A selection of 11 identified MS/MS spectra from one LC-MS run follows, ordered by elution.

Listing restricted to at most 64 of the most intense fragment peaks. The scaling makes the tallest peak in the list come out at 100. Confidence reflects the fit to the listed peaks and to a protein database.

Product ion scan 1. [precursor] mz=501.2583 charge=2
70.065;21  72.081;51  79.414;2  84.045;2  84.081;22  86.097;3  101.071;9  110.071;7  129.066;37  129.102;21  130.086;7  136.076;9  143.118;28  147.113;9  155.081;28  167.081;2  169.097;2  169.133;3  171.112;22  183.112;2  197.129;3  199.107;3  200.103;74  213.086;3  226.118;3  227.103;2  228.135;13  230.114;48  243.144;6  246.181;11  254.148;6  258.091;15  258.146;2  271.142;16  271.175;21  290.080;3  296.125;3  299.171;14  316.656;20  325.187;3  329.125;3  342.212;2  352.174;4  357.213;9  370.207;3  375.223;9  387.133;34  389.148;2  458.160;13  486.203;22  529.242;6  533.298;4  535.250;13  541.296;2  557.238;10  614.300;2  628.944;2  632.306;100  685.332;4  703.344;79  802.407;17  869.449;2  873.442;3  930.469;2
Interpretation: AGAVAPC(cam)EVK
Est. probability: 0.99
Elemental formula: C42H72N12O14S
Share of listed intensity explained: 79%
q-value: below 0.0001
Protein match: 60S acidic ribosomal protein P0 (MEDL_26391, A0A8S3RZZ6)
Species: Mytilus edulis
Assigned peaks: 632.31 = y5, 703.34 = y6, 200.10 = b3, 72.08 = imm(V), 129.07 = b2, 387.13 = int PC(cam)E, 143.12 = int AV-CO, 84.08 = imm(K-NH3), 171.11 = int AV, 486.20 = int PC(cam)EV, 271.18 = a4, 129.10 = y1-H2O, 70.07 = imm(P), 316.66 = y5++, 802.41 = y7, 258.09 = int PC(cam), 299.17 = b4, 228.14 = int GAV, 535.25 = y4, 246.18 = y2, 357.21 = y3-H2O, 101.07 = a2, 147.11 = y1, 375.22 = y3, 130.09 = y1-NH3, 685.33 = y6-H2O, 352.17 = y6++, 370.21 = b5, 290.08 = int C(cam)E, 873.44 = y8, 329.13 = int APC(cam), 169.10 = int AP, 84.05 = imm(E-H2O), 930.47 = y9, 389.15 = int C(cam)EV, 342.21 = a5, 614.30 = y5-H2O

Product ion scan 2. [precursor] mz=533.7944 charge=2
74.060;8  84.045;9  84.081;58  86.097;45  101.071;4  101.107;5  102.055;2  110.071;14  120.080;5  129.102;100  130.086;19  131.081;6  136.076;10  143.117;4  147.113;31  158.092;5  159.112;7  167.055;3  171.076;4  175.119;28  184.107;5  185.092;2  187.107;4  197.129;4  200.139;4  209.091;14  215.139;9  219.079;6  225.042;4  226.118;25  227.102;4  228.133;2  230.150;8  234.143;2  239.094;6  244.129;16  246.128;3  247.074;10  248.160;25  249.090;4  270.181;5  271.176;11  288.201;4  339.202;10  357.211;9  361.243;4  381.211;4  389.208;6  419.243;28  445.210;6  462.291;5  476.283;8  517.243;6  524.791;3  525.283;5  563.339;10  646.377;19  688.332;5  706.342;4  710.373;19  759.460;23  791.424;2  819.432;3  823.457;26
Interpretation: DKLM(ox)TTITK
Est. probability: 0.99
Elemental formula: C45H83N11O16S
Share of listed intensity explained: 66%
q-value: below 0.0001
Protein match: 1-phosphatidylinositol-5-phosphate 4-kinase (MEDL_59302, A0A8S3UTM7)
Species: Mytilus edulis
Assigned peaks: 129.10 = y1-H2O, 84.08 = imm(K-NH3), 86.10 = imm(L/I), 147.11 = y1, 823.46 = y7, 226.12 = b2-H2O, 248.16 = y2, 759.46 = y7-CH4SO, 710.37 = y6, 130.09 = y1-NH3, 646.38 = y6-CH4SO, 244.13 = b2, 563.34 = y5, 339.20 = b3-H2O, 357.21 = b3, 476.28 = y8++, 74.06 = imm(T), 230.15 = y2-H2O, 688.33 = b6-H2O, 525.28 = parent-NH3++, 101.11 = imm(K), 462.29 = y4, 706.34 = b6, 361.24 = y3, 227.10 = b2-NH3, 819.43 = b7, 524.79 = parent-H2O++

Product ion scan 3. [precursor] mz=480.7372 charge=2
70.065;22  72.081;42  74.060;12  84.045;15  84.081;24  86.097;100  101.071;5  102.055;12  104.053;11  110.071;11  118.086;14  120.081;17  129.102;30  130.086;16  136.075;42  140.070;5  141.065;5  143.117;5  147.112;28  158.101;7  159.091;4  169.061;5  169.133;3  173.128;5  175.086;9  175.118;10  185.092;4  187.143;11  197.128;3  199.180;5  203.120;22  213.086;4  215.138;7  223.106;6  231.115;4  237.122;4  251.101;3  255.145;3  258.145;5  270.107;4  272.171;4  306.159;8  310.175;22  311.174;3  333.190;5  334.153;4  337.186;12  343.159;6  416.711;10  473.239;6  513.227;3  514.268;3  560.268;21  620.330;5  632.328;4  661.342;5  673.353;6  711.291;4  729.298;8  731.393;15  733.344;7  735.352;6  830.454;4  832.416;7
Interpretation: EGTLSYYK
Est. probability: 0.99
Elemental formula: C44H65N9O15
Share of listed intensity explained: 47%
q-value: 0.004
Assigned peaks: 86.10 = imm(L/I), 136.08 = imm(Y), 129.10 = y1-H2O, 147.11 = y1, 84.08 = imm(K-NH3), 310.18 = y2, 560.27 = y4, 130.09 = y1-NH3, 84.05 = imm(E-H2O), 102.06 = a1, 74.06 = imm(T), 473.24 = y3, 673.35 = y5, 169.06 = b2-H2O, 270.11 = b3-H2O

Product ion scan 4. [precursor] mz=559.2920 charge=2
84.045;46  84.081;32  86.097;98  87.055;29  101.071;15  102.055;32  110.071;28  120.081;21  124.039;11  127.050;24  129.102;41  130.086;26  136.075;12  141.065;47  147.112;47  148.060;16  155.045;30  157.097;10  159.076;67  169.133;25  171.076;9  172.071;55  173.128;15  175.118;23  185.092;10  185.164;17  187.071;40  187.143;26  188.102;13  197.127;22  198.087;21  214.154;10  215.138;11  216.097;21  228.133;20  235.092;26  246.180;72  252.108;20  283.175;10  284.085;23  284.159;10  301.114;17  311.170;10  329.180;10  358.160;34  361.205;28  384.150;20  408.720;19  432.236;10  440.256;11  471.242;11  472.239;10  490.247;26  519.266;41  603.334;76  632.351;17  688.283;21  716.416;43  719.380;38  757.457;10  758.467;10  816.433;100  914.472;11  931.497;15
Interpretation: GENTILEDVK
Est. probability: 0.99
Elemental formula: C47H80N12O19
Share of listed intensity explained: 50%
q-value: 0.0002
Assigned peaks: 86.10 = imm(L/I), 603.33 = y5, 246.18 = y2, 159.08 = a2, 147.11 = y1, 84.05 = imm(E-H2O), 716.42 = y6, 129.10 = y1-H2O, 187.07 = b2, 358.16 = int LED, 84.08 = imm(K-NH3), 102.06 = imm(E), 87.06 = imm(N), 361.21 = y3, 490.25 = y4, 130.09 = y1-NH3, 284.09 = b3-NH3, 384.15 = b4-H2O, 301.11 = b3, 931.50 = y8, 471.24 = int ILED, 914.47 = y8-NH3, 311.17 = int NTI-H2O, 472.24 = y4-H2O, 329.18 = int NTI

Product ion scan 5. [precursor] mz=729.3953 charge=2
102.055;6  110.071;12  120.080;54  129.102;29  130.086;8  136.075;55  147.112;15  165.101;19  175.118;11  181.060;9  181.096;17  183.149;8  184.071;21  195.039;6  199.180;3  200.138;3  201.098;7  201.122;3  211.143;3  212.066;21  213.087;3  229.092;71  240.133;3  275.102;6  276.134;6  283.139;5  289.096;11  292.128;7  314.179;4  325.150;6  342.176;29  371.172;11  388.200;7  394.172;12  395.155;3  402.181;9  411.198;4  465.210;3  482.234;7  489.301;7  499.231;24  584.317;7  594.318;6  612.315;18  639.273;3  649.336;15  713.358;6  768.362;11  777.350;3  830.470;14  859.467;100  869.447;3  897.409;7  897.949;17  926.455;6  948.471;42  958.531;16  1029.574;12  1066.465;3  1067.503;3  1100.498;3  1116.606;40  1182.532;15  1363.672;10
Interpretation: NNISAVPIC(cam)QITK
Est. probability: 0.99
Elemental formula: C62H108N18O20S
Share of listed intensity explained: 50%
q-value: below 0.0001
Protein match: Uncharacterized protein (MEDL_38082, A0A8S3SV63)
Species: Mytilus edulis
Assigned peaks: 859.47 = y7, 229.09 = b2, 1116.61 = y10, 342.18 = b3, 129.10 = y1-H2O, 499.23 = int PIC(cam)Q, 212.07 = b2-NH3, 612.32 = int PIC(cam)QI, 958.53 = y8, 649.34 = y5, 147.11 = y1, 1029.57 = y9, 371.17 = int PIC(cam), 402.18 = int IC(cam)Q, 130.09 = y1-NH3, 201.10 = a2, 482.23 = b5-H2O, 489.30 = y4, 325.15 = b3-NH3, 713.36 = int PIC(cam)QIT, 314.18 = a3, 411.20 = b4-H2O

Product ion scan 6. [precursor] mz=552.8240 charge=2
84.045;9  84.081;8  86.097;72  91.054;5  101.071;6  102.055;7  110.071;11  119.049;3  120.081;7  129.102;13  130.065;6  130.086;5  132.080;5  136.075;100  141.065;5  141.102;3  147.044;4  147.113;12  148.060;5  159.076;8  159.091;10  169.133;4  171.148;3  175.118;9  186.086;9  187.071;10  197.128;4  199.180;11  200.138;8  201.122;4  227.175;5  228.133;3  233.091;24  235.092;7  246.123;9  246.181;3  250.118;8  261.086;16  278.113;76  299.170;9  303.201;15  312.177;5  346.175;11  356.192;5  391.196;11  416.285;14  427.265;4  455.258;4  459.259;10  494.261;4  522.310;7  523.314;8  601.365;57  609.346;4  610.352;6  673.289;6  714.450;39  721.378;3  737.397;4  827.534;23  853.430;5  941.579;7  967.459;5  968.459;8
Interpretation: YNLIGQLGVK
Est. probability: 0.99
Elemental formula: C51H85N13O14
Share of listed intensity explained: 69%
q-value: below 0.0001
Assigned peaks: 136.08 = imm(Y), 278.11 = b2, 86.10 = imm(L/I), 601.37 = y6, 714.45 = y7, 827.53 = y8, 261.09 = b2-NH3, 303.20 = y3, 416.29 = y4, 129.10 = y1-H2O, 147.11 = y1, 391.20 = b3, 199.18 = int LI-CO, 84.05 = imm(Q-NH3), 299.17 = int IGQ, 186.09 = int GQ, 84.08 = imm(K-NH3), 250.12 = a2, 200.14 = int NL-CO, 941.58 = y9, 101.07 = imm(Q), 130.09 = y1-NH3, 356.19 = int GQLG, 227.18 = int LI, 228.13 = int NL, 246.18 = y2

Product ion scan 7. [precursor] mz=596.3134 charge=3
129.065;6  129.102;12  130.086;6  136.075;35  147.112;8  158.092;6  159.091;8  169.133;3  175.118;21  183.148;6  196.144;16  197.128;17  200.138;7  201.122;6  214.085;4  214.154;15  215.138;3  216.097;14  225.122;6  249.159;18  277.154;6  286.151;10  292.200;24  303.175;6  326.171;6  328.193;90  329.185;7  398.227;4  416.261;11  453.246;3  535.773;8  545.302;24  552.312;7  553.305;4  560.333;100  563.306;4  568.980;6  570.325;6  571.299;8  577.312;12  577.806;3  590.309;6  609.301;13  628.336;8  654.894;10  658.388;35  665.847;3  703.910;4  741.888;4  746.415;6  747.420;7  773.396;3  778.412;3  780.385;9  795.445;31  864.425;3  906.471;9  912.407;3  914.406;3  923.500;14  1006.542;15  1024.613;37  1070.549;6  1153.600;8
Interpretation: QLTNLFM(ox)QHLEIQR
Est. probability: 0.99
Elemental formula: C78H127N23O23S
Share of listed intensity explained: 34%
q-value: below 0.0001
Protein match: Peptidase M60 domain-containing protein (MEDL_24030, A0A8S3RKI2)
Species: Mytilus edulis
Assigned peaks: 658.39 = y5, 795.45 = y6, 545.30 = y4, 175.12 = y1, 1006.54 = y8-CH4SO, 214.15 = a2, 923.50 = y7, 609.30 = y9++, 416.26 = y3, 286.15 = y2-NH3, 906.47 = y7-NH3, 535.77 = y8++, 552.31 = b5-H2O, 590.31 = parent-H2O+++, 303.18 = y2, 570.33 = b5, 225.12 = b2-NH3, 1070.55 = y8, 158.09 = y1-NH3, 326.17 = b3-NH3, 398.23 = y6++, 665.85 = y10++, 453.25 = y7-H2O++, 773.40 = y12++, 864.43 = b7, 778.41 = y6-NH3

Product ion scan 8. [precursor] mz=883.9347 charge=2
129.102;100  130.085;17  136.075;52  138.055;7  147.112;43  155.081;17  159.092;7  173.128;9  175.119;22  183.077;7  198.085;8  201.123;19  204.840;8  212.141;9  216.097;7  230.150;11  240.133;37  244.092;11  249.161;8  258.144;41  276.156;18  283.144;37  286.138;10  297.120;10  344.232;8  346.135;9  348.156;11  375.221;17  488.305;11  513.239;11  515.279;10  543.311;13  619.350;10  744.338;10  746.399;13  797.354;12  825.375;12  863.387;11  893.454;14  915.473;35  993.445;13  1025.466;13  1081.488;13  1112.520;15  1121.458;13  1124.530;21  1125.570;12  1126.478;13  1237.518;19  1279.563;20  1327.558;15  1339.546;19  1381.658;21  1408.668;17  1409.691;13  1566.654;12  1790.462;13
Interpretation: TKEGVQC(cam)AFEELVEK
Est. probability: 0.99
Elemental formula: C76H123N19O27S
Share of listed intensity explained: 39%
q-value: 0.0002
Assigned peaks: 129.10 = y1-H2O, 147.11 = y1, 258.14 = y2-H2O, 1124.53 = y9, 1279.56 = b11, 276.16 = y2, 130.09 = y1-NH3, 1408.67 = y12, 375.22 = y3, 893.45 = y7, 746.40 = y6, 230.15 = b2, 348.16 = int AFE, 488.31 = y4, 515.28 = b5, 286.14 = int EGV, 212.14 = b2-H2O

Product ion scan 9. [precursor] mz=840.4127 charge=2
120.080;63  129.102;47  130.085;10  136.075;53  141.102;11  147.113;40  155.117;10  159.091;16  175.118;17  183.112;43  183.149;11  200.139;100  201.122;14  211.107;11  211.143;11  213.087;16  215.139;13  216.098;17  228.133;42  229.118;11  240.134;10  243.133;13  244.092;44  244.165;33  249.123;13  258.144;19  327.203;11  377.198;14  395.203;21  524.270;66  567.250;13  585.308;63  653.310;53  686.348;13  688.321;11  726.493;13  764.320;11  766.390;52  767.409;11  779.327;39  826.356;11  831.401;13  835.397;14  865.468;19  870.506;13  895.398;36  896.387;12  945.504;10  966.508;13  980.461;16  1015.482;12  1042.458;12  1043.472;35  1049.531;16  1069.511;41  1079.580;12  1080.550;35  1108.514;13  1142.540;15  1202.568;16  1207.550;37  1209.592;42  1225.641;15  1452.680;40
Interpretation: NLNEENTVLEFTEK
Est. probability: 0.99
Elemental formula: C72H114N18O28
Share of listed intensity explained: 53%
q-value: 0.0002
Assigned peaks: 200.14 = a2, 524.27 = y4, 120.08 = imm(F), 653.31 = y5, 766.39 = y6, 129.10 = y1-H2O, 244.09 = int NE, 183.11 = int TV-H2O, 1209.59 = y10, 228.13 = b2, 1452.68 = y12, 147.11 = y1, 1080.55 = y9, 258.14 = y2-H2O, 865.47 = y7, 216.10 = int NT, 377.20 = y3, 201.12 = int TV, 831.40 = parent-H2O++, 243.13 = int LE, 215.14 = int LE-CO, 249.12 = int FT, 966.51 = y8, 211.11 = b2-NH3, 130.09 = y1-NH3

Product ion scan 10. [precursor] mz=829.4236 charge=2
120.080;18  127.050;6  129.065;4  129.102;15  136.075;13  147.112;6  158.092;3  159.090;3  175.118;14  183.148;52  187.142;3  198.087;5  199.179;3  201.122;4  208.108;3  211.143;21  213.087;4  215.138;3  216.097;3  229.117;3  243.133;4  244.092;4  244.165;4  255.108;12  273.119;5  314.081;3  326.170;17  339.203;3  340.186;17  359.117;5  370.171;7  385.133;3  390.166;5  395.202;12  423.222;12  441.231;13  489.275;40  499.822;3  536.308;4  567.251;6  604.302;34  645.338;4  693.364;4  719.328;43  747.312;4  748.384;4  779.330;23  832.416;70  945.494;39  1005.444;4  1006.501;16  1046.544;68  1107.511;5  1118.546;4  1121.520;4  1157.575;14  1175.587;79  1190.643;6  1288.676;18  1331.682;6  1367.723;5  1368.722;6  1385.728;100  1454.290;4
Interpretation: GSQPIETIIDDQVSR
Est. probability: 0.99
Elemental formula: C69H116N20O27
Share of listed intensity explained: 76%
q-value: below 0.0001
Assigned peaks: 1385.73 = y12, 1175.59 = y10, 832.42 = y7, 1046.54 = y9, 183.15 = int PI-CO, 719.33 = y6, 489.28 = y4, 945.49 = y8, 604.30 = y5, 211.14 = int PI, 1288.68 = y11, 340.19 = int PIE, 1157.58 = y10-H2O, 175.12 = y1, 441.23 = int PIET, 255.11 = b3-H2O, 370.17 = b4, 1368.72 = y12-H2O 13C, 127.05 = b2-H2O, 198.09 = int SQ-H2O, 359.12 = int DDQ, 273.12 = b3, 1367.72 = y12-H2O, 748.38 = y13-H2O++, 201.12 = int ID-CO, 693.36 = y12++, 243.13 = int IE, 244.09 = int DQ, 339.20 = int QPI, 216.10 = int SQ, 158.09 = y1-NH3, 187.14 = int TI-CO, 215.14 = int TI, 229.12 = int ID

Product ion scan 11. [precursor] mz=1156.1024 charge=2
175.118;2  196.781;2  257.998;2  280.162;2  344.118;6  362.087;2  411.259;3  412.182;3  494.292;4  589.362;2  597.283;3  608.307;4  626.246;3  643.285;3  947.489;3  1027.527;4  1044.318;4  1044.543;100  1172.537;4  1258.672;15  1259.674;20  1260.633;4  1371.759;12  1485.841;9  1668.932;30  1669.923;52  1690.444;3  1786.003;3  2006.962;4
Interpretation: GGNDLADPSLITIPPIEQYAAR
Est. probability: 0.90
Elemental formula: C102H163N27O34
Share of listed intensity explained: 80%
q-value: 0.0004
Assigned peaks: 1044.54 = y9, 1669.92 = y15 13C, 1668.93 = y15, 1259.67 = y11 13C, 1258.67 = y11, 1371.76 = y12, 344.12 = b4, 608.31 = y5, 947.49 = y8, 411.26 = int PSLI, 175.12 = y1

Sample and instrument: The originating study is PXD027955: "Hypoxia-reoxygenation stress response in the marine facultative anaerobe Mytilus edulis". Organism: Mytilus edulis. The protease here was trypsin. Instrument: Q Exactive.